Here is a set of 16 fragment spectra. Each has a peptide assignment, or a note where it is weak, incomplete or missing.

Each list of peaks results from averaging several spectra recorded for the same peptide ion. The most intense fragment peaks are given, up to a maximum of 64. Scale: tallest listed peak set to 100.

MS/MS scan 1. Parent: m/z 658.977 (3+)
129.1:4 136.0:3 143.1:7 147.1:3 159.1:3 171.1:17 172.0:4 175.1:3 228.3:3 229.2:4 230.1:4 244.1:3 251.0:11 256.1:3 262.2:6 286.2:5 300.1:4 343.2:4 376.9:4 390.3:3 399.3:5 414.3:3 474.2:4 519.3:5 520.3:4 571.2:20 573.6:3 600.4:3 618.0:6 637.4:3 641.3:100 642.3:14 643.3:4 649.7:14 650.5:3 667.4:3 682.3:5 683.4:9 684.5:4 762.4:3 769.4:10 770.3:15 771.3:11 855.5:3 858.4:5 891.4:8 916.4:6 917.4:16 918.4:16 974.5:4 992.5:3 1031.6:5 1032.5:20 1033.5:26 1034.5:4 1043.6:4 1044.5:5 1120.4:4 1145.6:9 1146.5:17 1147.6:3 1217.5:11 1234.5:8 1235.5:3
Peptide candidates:
1. Q(-17.03)GDDLHIETQNVAPPDSR - secure, 99%
Modified residues: cyclisation to pyroglutamate on Q1 | Calculated mass: 1973.9079 Da | Bond coverage: 10 of 17 | Protein's organism: Escherichia coli
Peak assignments: y1 at 175.1, y2-H2O at 244.1, a3 at 256.1, y2 at 262.2, y5^2+ at 286.2, y4 at 474.2, y5 at 571.2, b11^2+ at 618.0, y6 at 642.3, y6 M+1 at 643.3, b12^2+ at 667.4, b7 at 762.4, y8 at 855.5, b8 at 891.4, b9 at 992.5, b10 at 1120.4, b11-NH3 at 1217.5, b11 at 1234.5, b11 M+1 at 1235.5

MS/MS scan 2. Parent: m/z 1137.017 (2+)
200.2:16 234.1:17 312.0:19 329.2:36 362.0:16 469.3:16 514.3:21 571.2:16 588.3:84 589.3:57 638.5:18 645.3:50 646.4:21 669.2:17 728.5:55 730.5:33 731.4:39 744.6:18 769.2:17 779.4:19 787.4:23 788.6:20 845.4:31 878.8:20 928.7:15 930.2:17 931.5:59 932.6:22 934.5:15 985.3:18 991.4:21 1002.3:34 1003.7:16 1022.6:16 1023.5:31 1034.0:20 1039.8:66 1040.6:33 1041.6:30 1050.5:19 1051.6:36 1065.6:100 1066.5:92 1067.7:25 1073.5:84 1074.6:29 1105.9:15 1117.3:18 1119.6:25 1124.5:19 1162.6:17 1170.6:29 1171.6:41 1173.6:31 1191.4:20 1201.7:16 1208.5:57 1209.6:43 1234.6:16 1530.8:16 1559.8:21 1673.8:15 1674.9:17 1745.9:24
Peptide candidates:
1. AQEVTADN(+0.98)NQQAASGAQPEQSK - uncertain, 55%
2. AQEVTADNN(+0.98)QQAASGAQPEQSK - uncertain, 40%
Protein's organism: Escherichia coli
Peak assignments, assuming the first: b2 at 200.2, y2 at 234.1, b3-NH3 at 312.0, b3 at 329.2, y5 at 588.3, y7 at 787.4, y9 at 931.5, y9 M+1 at 932.6, y10 at 1002.3, y11 at 1073.5, y11 M+1 at 1074.6, y12 at 1201.7, y16 at 1673.8, y16 M+1 at 1674.9

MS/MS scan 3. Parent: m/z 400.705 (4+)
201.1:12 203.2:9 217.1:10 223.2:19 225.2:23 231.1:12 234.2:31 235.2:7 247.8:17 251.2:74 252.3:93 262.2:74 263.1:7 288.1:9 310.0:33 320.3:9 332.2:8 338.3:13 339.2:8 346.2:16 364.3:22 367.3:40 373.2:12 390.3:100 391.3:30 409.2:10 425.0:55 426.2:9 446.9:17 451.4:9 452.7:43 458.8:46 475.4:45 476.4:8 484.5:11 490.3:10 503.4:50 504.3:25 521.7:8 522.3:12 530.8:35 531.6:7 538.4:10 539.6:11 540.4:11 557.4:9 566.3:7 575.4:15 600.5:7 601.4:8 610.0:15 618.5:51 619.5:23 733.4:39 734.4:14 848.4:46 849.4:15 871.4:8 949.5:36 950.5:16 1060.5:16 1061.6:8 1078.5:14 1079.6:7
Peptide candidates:
1. ILHSAETDDDLKSR - secure, 99%
Modified residues: none | Calculated mass: 1598.7900 Da | Bond coverage: 11 of 13 | Protein's organism: Escherichia coli
Peak assignments: y4^2+ at 252.3, y2 at 262.2, y5^2+ at 310.0, b3-H2O at 346.2, b3 at 364.3, y6^2+ at 367.3, y3-NH3 at 373.2, y3 at 390.3, y3 M+1 at 391.3, y7^2+ at 425.0, b4 at 451.4, y12^3+ at 458.8, y8^2+ at 475.4, y4 at 503.4, b5 at 522.3, y10-H2O^2+ at 566.3, y10^2+ at 575.4, y5-H2O at 600.5, y5-NH3 at 601.4, y11-H2O^2+ at 610.0, y5 at 618.5, y5 M+1 at 619.5, y6 at 733.4, y6 M+1 at 734.4, y7 at 848.4, y7 M+1 at 849.4, y8 at 949.5, y8 M+1 at 950.5, y9-H2O at 1060.5, y9-H2O M+1 at 1061.6, y9 at 1078.5, y9 M+1 at 1079.6

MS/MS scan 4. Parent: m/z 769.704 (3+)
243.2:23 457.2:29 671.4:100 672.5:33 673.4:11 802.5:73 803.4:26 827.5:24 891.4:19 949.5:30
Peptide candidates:
1. Q(-17.03)PEFTQIDVETSFMTAPQVR - uncertain, 60%
2. another sequence or form - uncertain, 40%
Peak assignments: b4^2+ at 243.2, a4 at 457.2, y6 at 671.4, y6 M+1 at 672.5, y7 at 802.5, y7 M+1 at 803.4, b7 at 827.5, y8 at 949.5

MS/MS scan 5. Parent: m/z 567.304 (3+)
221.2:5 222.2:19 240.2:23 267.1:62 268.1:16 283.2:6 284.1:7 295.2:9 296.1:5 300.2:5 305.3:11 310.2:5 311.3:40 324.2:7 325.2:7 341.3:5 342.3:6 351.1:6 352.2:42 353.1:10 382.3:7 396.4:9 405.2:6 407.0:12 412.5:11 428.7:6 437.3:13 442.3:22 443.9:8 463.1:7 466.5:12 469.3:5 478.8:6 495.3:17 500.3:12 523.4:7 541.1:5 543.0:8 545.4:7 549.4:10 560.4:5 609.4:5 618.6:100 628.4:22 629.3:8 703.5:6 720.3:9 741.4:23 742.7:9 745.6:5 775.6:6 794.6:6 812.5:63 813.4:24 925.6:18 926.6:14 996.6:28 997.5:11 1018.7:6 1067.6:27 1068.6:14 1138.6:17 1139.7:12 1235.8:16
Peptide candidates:
1. MYGLPAAAIAIWHSAK - secure, 99%
Modified residues: none | Calculated mass: 1698.8916 Da | Bond coverage: 12 of 15 | Protein's organism: Escherichia coli
Peak assignments: a2 at 267.1, b2 at 295.2, y3 at 305.3, a3 at 324.2, b3 at 352.2, b3 M+1 at 353.1, y4 at 442.3, y12-H2O^2+ at 609.4, y12^2+ at 618.6, y5 at 628.4, y5 M+1 at 629.3, y14^2+ at 703.5, y6 at 741.4, y7 at 812.5, y7 M+1 at 813.4, y8 at 925.6, y9 at 996.6, y9 M+1 at 997.5, y10 at 1067.6, y10 M+1 at 1068.6, y11 at 1138.6, y11 M+1 at 1139.7, y12 at 1235.8

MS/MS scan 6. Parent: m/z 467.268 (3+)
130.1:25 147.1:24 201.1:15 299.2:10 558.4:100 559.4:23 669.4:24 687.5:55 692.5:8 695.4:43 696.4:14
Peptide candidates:
1. RAIAEATEAGLLGK - uncertain, 60%
2. another sequence or form - uncertain, 40%
Peak assignments: y1-NH3 at 130.1, y1 at 147.1, y3-H2O at 299.2, y6 at 558.4, y6 M+1 at 559.4, y7-H2O at 669.4, y7 at 687.5, b7-H2O at 695.4, b7-H2O M+1 at 696.4

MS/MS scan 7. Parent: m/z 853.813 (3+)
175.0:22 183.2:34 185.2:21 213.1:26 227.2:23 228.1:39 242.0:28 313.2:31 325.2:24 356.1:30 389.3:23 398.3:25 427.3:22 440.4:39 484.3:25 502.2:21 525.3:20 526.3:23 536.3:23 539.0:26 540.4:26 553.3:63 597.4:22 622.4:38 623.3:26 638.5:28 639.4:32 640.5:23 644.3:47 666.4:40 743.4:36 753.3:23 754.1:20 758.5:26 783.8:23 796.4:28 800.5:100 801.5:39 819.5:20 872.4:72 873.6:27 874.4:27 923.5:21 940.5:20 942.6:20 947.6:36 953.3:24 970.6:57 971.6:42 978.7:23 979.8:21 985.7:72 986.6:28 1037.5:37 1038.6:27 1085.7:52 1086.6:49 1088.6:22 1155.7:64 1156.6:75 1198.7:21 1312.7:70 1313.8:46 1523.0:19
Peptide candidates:
1. IQNLAVGGVANPINLDGLGVLNLER - secure, 99%
Modified residues: none | Calculated mass: 2558.4180 Da | Bond coverage: 14 of 24 | Protein's organism: Escherichia coli
Peak assignments: y1 at 175.0, b2 at 242.0, b3 at 356.1, b5 at 540.4, b6-NH3 at 622.4, b6 at 639.4, y5 at 644.3, y6 at 743.4, b8 or y14-H2O^2+ at 753.3, y7 at 800.5, y7 M+1 at 801.5, b10 at 923.5, y9 at 970.6, y9 M+1 at 971.6, b11 at 1037.5, b11 M+1 at 1038.6, y10 at 1085.7, y11 at 1198.7, y12 at 1312.7, y12 M+1 at 1313.8, y14 at 1523.0

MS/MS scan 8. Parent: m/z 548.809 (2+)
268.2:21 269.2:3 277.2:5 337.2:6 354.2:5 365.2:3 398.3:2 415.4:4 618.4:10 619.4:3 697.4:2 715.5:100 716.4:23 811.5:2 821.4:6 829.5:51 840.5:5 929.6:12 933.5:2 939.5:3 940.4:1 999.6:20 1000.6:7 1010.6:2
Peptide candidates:
1. PAVNPGISVSR - probable, 90%
Modified residues: none | Calculated mass: 1095.6037 Da | Bond coverage: 4 of 10 | Protein's organism: Escherichia coli
Peak assignments: b3 at 268.2, a4 at 354.2, b4-NH3 at 365.2, y8^2+ at 415.4, y6 at 618.4, y6 M+1 at 619.4, y7-H2O at 697.4, y7 at 715.5, y7 M+1 at 716.4, y8-H2O at 811.5, y8 at 829.5, y10 at 999.6, y10 M+1 at 1000.6

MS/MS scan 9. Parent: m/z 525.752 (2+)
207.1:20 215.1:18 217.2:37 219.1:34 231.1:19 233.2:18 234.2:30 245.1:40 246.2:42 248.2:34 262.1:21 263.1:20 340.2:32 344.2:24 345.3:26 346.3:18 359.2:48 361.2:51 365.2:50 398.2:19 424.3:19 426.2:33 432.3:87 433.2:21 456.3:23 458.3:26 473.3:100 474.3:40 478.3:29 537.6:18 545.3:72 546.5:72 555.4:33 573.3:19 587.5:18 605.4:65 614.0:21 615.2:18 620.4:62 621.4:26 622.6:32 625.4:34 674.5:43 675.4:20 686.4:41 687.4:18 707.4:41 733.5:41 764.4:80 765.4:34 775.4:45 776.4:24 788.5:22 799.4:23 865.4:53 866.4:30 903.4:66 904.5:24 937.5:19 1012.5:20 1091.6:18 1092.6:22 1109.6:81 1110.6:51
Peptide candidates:
1. FN(+0.98)YFIMSK - secure, 99%
Modified residues: deamidation on N2 | Calculated mass: 1049.4892 Da | Bond coverage: 6 of 7 | Protein's organism: Escherichia coli
Peak assignments: y2 at 234.2, b2-H2O at 245.1, b2-NH3 at 246.2, y3 at 365.2, a3 at 398.2, b3 at 426.2, y4 at 478.3, b4 at 573.3, y5 at 625.4, b5 at 686.4, b5 M+1 at 687.4, y6 at 788.5, b6-H2O at 799.4, y7 at 903.4

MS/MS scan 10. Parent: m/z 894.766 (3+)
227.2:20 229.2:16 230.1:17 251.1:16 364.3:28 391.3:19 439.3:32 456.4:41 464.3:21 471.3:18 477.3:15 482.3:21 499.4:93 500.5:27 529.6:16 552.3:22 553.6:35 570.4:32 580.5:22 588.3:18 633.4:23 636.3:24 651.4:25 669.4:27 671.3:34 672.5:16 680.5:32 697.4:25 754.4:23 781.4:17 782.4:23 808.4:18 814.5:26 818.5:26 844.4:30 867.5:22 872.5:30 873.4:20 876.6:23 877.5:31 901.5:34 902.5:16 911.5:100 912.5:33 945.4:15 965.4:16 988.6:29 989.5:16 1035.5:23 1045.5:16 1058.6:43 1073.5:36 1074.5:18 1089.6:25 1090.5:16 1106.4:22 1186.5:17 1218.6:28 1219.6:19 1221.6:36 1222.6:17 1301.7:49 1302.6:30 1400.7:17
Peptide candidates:
1. ADRQPEFTQIDVETSFM(+15.99)TAPQVR - secure, 99%
Modified residues: oxidation on M17 | Calculated mass: 2681.2755 Da | Bond coverage: 13 of 22 | Protein's organism: Escherichia coli
Peak assignments: b4 at 471.3, y4-NH3 at 482.3, y4 at 499.4, y4 M+1 at 500.5, y5-H2O at 552.3, y5 at 570.4, b11^2+ at 651.4, a6 at 669.4, y6 at 671.3, y6 M+1 at 672.5, b6 at 697.4, y7 at 818.5, b7 at 844.4, b8 at 945.4, y8 at 965.4, y9-NH3 at 1035.5, a9 at 1045.5, b9 at 1073.5, b9 M+1 at 1074.5, y19^2+ at 1106.4, b10 at 1186.5, b11 at 1301.7, b11 M+1 at 1302.6, b12 at 1400.7

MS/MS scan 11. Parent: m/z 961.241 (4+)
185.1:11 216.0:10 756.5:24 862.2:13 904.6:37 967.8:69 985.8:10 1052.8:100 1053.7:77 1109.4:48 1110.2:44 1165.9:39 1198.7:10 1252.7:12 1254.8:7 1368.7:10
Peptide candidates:
1. FTNTSGFAN(+0.98)KTQDVLLVAQYQFDFGLRPSIAYTK - outside chance, 30%
2. FTN(+0.98)TSGFANKTQDVLLVAQYQFDFGLRPSIAYTK - outside chance, 30%
3. another sequence or form - uncertain, 40%
Peak assignments, assuming the first: y16^2+ or y25^3+ at 967.8, y18^2+ at 1052.8, y19^2+ at 1109.4, y20^2+ at 1165.9, y32^3+ at 1198.7, y11 at 1252.7

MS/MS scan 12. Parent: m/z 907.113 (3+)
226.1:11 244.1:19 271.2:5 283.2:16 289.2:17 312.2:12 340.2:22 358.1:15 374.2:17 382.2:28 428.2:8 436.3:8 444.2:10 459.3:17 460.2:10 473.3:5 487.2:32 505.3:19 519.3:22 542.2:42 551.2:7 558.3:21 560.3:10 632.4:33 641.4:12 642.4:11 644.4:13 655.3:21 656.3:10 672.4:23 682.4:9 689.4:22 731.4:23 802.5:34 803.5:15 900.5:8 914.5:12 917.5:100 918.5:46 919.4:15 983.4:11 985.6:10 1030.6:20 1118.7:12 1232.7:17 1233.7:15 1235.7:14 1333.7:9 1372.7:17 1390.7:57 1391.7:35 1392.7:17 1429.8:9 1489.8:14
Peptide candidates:
1. ENNFALPAVNC(+57.02)VGTDSIN(+0.98)AVLETAAK - secure, 99%
Modified residues: carbamidomethylation on C11 and deamidation on N18 | Calculated mass: 2718.3171 Da | Bond coverage: 15 of 25 | Protein's organism: Escherichia coli
Peak assignments: b2-H2O at 226.1, b2 at 244.1, y3-H2O at 271.2, y3 at 289.2, b3-H2O at 340.2, b3 at 358.1, y9^2+ at 459.3, b4-H2O at 487.2, b4 at 505.3, y5 at 519.3, b5-H2O at 558.3, y6 at 632.4, b6-NH3 at 672.4, b6 at 689.4, y7 at 731.4, y8 at 802.5, y8 M+1 at 803.5, y9-NH3 at 900.5, y9 at 917.5, y9 M+1 at 918.5, y10 at 1030.6, y12 at 1232.7, y12 M+1 at 1233.7, y13 at 1333.7, y14-H2O at 1372.7, y14 at 1390.7, y14 M+1 at 1391.7, y15 at 1489.8

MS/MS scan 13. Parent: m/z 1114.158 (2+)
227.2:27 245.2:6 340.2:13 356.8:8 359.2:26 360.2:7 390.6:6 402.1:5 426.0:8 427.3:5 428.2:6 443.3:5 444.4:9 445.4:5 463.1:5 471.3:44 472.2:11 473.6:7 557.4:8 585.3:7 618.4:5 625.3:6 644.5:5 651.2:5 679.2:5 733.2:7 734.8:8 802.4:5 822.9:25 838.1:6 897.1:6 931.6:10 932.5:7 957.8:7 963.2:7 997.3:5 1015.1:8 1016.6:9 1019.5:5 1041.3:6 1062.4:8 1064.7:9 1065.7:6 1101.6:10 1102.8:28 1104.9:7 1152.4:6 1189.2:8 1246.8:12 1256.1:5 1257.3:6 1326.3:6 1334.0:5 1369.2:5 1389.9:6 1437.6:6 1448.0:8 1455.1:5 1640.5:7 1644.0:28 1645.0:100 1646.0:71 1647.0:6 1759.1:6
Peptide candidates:
1. IIMLIPTGTSVGLTSVSLGVIR - probable, 90%
Modified residues: none | Calculated mass: 2226.3021 Da | Bond coverage: 8 of 21 | Protein's organism: Escherichia coli
Peak assignments: b2 at 227.2, b3-H2O at 340.2, y4-NH3 at 427.3, a4 at 443.3, y4 at 444.4, b4 at 471.3, b4 M+1 at 472.2, y5 at 557.4, y6 at 644.5, y17^2+ at 822.9, y9 at 931.6, y9 M+1 at 932.5, y11 at 1101.6, y17 at 1644.0

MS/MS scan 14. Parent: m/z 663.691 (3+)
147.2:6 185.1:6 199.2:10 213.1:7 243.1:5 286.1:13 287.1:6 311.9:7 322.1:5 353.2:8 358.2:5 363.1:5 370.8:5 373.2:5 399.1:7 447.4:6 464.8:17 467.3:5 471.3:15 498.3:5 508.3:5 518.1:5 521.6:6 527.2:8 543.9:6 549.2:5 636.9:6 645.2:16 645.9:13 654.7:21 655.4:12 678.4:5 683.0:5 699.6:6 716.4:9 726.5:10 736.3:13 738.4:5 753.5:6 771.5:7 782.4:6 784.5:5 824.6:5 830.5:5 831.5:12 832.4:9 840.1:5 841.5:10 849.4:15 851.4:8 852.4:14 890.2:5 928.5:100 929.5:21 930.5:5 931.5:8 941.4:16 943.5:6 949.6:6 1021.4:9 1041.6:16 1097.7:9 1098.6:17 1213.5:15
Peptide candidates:
1. FQQNFALVLPDWQVGVK - secure, 99%
Modified residues: none | Calculated mass: 1988.0520 Da | Bond coverage: 7 of 16 | Protein's organism: Escherichia coli
Peak assignments: y1 at 147.2, y3-NH3 at 286.1, y8^2+ at 464.8, b4 at 518.1, y6 at 716.4, b6 or y13^2+ at 736.3, y14-H2O^2+ at 784.5, y7 at 831.5, b7 at 849.4, y8 at 928.5, y8 M+1 at 929.5, b8-NH3 at 931.5, y9 at 1041.6

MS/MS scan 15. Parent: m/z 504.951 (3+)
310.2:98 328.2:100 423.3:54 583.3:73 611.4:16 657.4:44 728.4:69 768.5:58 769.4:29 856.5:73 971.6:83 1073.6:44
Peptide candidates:
1. EVVLTDAGQQLALR - probable, 90%
Modified residues: none | Calculated mass: 1511.8308 Da | Bond coverage: 3 of 13 | Protein's organism: Escherichia coli
Peak assignments: b3-H2O at 310.2, b3 at 328.2, b4-H2O at 423.3, y5-NH3 at 583.3, b6 at 657.4, b7 or y6 at 728.4, y8 at 856.5, y9 at 971.6

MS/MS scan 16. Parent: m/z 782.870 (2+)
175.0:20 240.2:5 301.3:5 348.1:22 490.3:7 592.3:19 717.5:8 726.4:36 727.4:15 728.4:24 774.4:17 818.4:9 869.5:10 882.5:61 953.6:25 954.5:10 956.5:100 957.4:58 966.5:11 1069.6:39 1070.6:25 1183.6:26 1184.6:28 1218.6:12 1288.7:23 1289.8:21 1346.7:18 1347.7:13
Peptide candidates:
1. FAYNINNN(+0.98)GHMLR - uncertain, 55%
2. FAYNINN(+0.98)NGHMLR - outside chance, 35%
3. FAYNIN(+0.98)NNGHMLR - outside chance, 10%
Protein's organism: Escherichia coli
Peak assignments, assuming the first: y1 at 175.0, b5-NH3 at 592.3, y6 at 728.4, y8 at 956.5, y8 M+1 at 957.4, y9 at 1069.6, y9 M+1 at 1070.6, y10 at 1183.6, y11 at 1346.7, y11 M+1 at 1347.7

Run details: Sample origin: Escherichia coli. The spectra were recorded with HCD fragmentation. Fragment masses are of low resolution, good to about 0.5 m/z.